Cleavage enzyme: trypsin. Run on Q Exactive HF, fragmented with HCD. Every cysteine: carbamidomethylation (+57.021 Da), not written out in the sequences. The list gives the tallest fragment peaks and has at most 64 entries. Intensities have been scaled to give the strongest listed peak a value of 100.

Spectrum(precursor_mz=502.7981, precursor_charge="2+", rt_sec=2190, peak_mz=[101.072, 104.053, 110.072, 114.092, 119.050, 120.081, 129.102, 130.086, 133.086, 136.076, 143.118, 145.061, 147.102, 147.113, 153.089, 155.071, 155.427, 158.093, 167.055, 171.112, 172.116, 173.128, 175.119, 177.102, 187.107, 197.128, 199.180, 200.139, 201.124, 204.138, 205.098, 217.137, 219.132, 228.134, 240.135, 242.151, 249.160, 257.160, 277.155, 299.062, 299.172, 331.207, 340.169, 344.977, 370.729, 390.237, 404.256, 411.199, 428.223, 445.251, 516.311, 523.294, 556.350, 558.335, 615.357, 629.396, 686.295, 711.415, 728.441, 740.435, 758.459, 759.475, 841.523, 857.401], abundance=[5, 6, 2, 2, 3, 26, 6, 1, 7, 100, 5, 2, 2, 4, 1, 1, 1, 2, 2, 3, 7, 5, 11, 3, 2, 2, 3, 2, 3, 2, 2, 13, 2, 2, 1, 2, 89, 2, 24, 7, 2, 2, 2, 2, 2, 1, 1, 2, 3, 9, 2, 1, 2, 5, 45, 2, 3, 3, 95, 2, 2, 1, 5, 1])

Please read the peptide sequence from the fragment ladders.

From precursor m/z 502.7981 and charge 2+, the neutral mass comes to 1003.582 Da.

y series, C-terminal end first, starting from the mass of water plus a proton (19.018):
y1 175.119: +156.101 = R
y 331.207: +156.088 = perhaps R, or G + V (order unknown)
y 445.251: +114.044 = N
y 558.335: +113.084 = L/I
y 615.357: +57.022 = G
y 728.441: +113.084 = L/I
y 841.523: +113.082 = L/I
How far from the last y ion to MH+? 163.07 = Y

b ions in order from the N-terminus, measured from a proton (1.007):
b2 277.155: +276.148 = perhaps L/I + Y (order unknown)
b3 390.237: +113.082 = L/I

What the steps support is YLLGLN<156.088>R; they leave the rest open. Any L could be I.

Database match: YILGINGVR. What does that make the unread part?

The gap of 156.088 is GV, calculated 156.090.
The whole peptide comes to 1003.581 Da, against 1003.582 measured.

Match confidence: very strong, 99%
Ions assigned:
mz,ion
175.12,y1
331.21,y3
445.25,y4
558.34,y5
615.36,y6
728.44,y7
841.52,y8
277.16,b2
390.24,b3
158.09,y1-NH3
257.16,y2-NH3
428.22,y4-NH3
711.42,y7-NH3
249.16,a2
143.12,LG-CO internal
171.11,LG internal
200.14,IN-CO internal
228.13,IN internal
136.08,immonium Y